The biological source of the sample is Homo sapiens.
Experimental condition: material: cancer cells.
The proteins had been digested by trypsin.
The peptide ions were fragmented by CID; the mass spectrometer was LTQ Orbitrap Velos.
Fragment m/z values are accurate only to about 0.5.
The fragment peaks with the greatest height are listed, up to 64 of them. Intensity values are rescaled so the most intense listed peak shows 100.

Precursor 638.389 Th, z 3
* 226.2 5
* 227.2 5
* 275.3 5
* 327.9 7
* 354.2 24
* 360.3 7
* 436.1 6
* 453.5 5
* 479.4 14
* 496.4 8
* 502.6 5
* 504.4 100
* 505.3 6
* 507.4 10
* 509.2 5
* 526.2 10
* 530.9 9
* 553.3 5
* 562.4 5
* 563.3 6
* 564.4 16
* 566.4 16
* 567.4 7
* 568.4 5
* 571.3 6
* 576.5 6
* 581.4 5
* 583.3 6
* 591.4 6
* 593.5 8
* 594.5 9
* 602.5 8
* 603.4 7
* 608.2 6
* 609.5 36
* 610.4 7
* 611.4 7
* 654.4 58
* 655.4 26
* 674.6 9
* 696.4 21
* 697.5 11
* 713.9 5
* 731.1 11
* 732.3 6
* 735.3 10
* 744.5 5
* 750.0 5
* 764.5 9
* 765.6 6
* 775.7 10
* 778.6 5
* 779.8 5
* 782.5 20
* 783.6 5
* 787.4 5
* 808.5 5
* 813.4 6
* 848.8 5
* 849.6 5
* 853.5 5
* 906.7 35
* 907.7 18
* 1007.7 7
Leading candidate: ILIQDIPLPGAQPPSILK
How sure: fairly high
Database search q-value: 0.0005; From protein: WW domain-binding protein 11 (WBP11, Q9Y2W2); Protein positions: 151-168; Organism: Homo sapiens; Stretches of unproven order: I1-D5, P7-L8, P9-G10, P13-K18
Annotation:
504.4  y10^2
530.9  b10^2
566.4  b11^2 or b5-NH3
583.3  b5
609.5  y12^2
654.4  y6
655.4  y6 M+1
696.4  b6
697.5  b6 M+1
764.5  y7-H2O
765.6  y7-H2O M+1
782.5  y7
783.6  y7 M+1
853.5  y8
906.7  b8
907.7  b8 M+1
1007.7  y10